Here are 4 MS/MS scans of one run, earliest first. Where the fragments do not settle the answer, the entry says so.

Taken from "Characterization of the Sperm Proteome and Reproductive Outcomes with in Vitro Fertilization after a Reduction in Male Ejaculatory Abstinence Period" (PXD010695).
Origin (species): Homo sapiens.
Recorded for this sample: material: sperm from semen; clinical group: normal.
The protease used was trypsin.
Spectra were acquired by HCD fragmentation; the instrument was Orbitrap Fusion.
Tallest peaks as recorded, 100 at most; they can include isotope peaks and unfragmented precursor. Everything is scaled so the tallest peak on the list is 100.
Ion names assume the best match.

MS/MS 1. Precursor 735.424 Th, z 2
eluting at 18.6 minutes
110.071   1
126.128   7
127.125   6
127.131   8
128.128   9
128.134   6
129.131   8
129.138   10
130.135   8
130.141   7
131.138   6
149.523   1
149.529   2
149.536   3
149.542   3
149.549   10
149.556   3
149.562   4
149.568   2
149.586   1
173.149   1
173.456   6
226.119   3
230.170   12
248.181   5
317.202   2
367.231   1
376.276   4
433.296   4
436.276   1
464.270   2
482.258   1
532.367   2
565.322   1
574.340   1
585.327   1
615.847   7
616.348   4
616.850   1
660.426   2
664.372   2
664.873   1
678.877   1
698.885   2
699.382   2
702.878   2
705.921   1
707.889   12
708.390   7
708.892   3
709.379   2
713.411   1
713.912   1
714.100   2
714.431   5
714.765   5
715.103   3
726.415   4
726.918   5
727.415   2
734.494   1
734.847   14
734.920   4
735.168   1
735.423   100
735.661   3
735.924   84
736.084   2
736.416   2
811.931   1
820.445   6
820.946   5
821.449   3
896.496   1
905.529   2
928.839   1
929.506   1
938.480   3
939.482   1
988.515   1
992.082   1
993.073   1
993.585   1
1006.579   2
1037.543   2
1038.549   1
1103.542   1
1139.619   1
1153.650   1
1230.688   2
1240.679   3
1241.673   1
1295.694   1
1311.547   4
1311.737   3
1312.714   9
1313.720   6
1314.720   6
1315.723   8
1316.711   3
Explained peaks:
- y1 +K(tmt), 376.276
- y2 +G, 433.296
- y3 +V, 532.367
- y4 +Q, 660.426
- y7 +GST, 905.529
- y8 +T, 1006.579
- y9 +F, 1153.650
- b1 +(tmt)-S, 317.202
- b2 +F, 464.270
- b3 +T, 565.322
- b5 +GS, 709.379
- b7 +TQ, 938.480
- b8 +V, 1037.543
- a2, 436.276
- parent-H2O^2, 726.415
- parent-NH3^2, 726.918
- parent^2, 735.423
- whole tag, 230.170
- reporter ion, 126.128
- reporter ion, 127.125
- reporter ion, 127.131
- reporter ion, 128.128
- reporter ion, 128.134
- reporter ion, 129.131
- reporter ion, 129.138
- reporter ion, 130.135
- reporter ion, 130.141
- reporter ion, 131.138
- parent-NH3^2 isotope, 727.415
- parent^2 isotope, 735.924
- b7 isotope, 939.482
- b8 isotope, 1038.549
Shortlist:
1. (tmt)-SFTGSTQVGK(tmt) (very high)
Formula: C59[13C]8H110N14[15N]2O20
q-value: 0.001
Source protein: Alpha-aminoadipic semialdehyde dehydrogenase (ALDH7A1, P49419)
Protein's organism: Homo sapiens
Residues whose order the peaks leave open: G4-S5

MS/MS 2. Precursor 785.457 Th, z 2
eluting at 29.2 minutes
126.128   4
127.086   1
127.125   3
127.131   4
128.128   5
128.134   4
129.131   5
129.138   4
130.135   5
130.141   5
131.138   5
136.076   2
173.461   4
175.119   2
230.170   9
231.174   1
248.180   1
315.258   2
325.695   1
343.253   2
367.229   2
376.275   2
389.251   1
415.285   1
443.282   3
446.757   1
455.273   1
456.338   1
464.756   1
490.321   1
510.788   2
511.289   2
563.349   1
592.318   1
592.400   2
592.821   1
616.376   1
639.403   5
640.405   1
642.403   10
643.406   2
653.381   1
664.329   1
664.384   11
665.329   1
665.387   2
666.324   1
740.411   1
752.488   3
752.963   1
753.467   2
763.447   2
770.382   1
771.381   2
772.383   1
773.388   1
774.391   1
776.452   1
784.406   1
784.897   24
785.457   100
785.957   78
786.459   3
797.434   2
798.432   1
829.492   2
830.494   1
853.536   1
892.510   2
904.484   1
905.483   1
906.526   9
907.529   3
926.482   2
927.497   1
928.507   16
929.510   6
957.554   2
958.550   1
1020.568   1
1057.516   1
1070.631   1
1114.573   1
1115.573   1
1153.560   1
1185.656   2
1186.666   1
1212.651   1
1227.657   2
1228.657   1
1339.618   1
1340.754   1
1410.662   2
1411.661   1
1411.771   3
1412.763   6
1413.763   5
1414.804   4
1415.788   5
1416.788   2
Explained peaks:
- y1 +K(tmt), 376.275
- y7, 906.526
- y9 +AD(na), 1114.573
- y10 +L, 1227.657
- b1 +(tmt)-L, 343.253
- b2 +L, 456.338
- b4 +AD(na), 664.384
- y2-H2O, 415.285
- a1, 315.258
- parent-H2O^2, 776.452
- parent^2, 785.457
- whole tag, 230.170
- reporter ion, 126.128
- reporter ion, 127.125
- reporter ion, 127.131
- reporter ion, 128.128
- reporter ion, 128.134
- reporter ion, 129.131
- reporter ion, 129.138
- reporter ion, 130.135
- reporter ion, 130.141
- reporter ion, 131.138
- whole tag isotope, 231.174
- b4 isotope, 665.387
- parent^2 isotope, 785.957
- parent^2 2nd isotope, 786.459
- y7 isotope, 907.529
- y9 isotope, 1115.573
- y10 isotope, 1228.657
Shortlist:
1. (tmt)-LLADPTGAFGK(tmt) + a sodium ion in place of a proton (+21.982 Da) (site open) (high)
Source protein: Peroxiredoxin-5, mitochondrial (PRDX5, P30044)
Protein's organism: Homo sapiens

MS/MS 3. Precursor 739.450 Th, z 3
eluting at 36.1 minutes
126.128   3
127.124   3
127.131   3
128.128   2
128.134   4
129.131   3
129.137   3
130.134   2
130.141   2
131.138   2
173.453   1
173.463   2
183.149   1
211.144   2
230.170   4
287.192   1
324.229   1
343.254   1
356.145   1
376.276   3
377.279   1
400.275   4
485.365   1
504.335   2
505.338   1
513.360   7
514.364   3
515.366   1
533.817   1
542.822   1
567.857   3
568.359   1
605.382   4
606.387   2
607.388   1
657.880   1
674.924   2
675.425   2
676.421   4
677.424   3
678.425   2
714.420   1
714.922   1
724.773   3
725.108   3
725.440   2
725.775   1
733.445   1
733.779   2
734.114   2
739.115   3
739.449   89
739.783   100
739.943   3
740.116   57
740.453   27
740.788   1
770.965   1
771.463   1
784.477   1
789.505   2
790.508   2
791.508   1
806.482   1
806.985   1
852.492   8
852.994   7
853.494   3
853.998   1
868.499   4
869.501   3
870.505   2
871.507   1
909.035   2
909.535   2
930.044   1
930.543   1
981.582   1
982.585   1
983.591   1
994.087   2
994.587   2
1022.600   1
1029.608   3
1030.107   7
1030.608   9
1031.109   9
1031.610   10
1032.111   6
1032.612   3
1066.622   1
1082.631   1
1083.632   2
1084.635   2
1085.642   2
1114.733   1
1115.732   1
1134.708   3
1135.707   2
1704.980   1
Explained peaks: none
Shortlist: unknown

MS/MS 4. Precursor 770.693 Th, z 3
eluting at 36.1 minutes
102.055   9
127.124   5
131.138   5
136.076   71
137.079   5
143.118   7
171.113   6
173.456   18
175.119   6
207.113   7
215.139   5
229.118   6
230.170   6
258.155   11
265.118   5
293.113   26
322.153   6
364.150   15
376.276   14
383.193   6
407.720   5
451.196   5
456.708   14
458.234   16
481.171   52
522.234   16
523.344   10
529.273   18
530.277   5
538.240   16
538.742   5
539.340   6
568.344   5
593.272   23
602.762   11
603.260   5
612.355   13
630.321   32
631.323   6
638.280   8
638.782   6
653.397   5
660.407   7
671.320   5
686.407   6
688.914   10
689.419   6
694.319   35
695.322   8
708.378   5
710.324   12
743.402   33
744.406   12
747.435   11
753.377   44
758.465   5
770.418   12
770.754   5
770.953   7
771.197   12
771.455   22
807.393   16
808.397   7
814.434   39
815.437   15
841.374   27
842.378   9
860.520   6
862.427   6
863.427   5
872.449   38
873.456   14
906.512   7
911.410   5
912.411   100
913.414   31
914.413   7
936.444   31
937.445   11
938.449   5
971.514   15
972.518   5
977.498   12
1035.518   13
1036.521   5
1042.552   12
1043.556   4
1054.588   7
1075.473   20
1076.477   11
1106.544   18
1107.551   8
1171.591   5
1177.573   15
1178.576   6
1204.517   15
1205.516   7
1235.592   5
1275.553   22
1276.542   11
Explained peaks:
- y1 +R, 175.119
- y2 +M(ox), 322.153
- y3 +E, 451.196
- y4 +A, 522.234
- y5 +A, 593.272
- y6 +T, 694.319
- y8 +EL, 936.444
- y9 +V, 1035.518
- y10 +A, 1106.544
- y11 +E, 1235.592
- b5, 841.374
- b6 +A, 912.411
- b7 +Y, 1075.473
- b8 +E, 1204.517
- b9 +A, 1275.553
- y2-CH4SO, 258.155
- y4-CH4SO, 458.234
- y5-CH4SO, 529.273
- y6-CH4SO, 630.321
- y8-CH4SO, 872.449
- y9-CH4SO, 971.514
- y10-CH4SO, 1042.552
- y11-CH4SO, 1171.591
- b4-H3PO4, 612.355
- b5-H3PO4, 743.402
- b6-H3PO4, 814.434
- b7-H3PO4, 977.498
- b9-H3PO4, 1177.573
- internal AV-CO, 143.118
- internal AV, 171.113
- internal LT, 215.139
- internal VE, 229.118
- internal YE-CO, 265.118
- internal YE, 293.113
- internal AYE, 364.150
- E immonium, 102.055
- Y immonium, 136.076
- whole tag, 230.170
- reporter ion, 127.124
- reporter ion, 131.138
- Y immonium isotope, 137.079
- y5-CH4SO isotope, 530.277
- y6-CH4SO isotope, 631.323
- y6 isotope, 695.322
- b5-H3PO4 isotope, 744.406
- b6-H3PO4 isotope, 815.437
- b5 isotope, 842.378
- y8-CH4SO isotope, 873.456
- b6 isotope, 913.414
- b6 2nd isotope, 914.413
- y8 isotope, 937.445
- y8 2nd isotope, 938.449
- y9-CH4SO isotope, 972.518
- y9 isotope, 1036.521
- y10-CH4SO isotope, 1043.556
- b7 isotope, 1076.477
- y10 isotope, 1107.551
- b9-H3PO4 isotope, 1178.576
- b8 isotope, 1205.516
Shortlist:
1. (tmt)-IAS(ph)EMAYEAVELTAAEM(ox)R (very high)
Formula: C92[13C]4H158N22[15N]O36PS2
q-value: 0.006
Source protein: A-kinase anchor protein 4 (AKAP4, Q5JQC9)
Protein's organism: Homo sapiens
Residues whose order the peaks leave open: I1-M5, E11-L12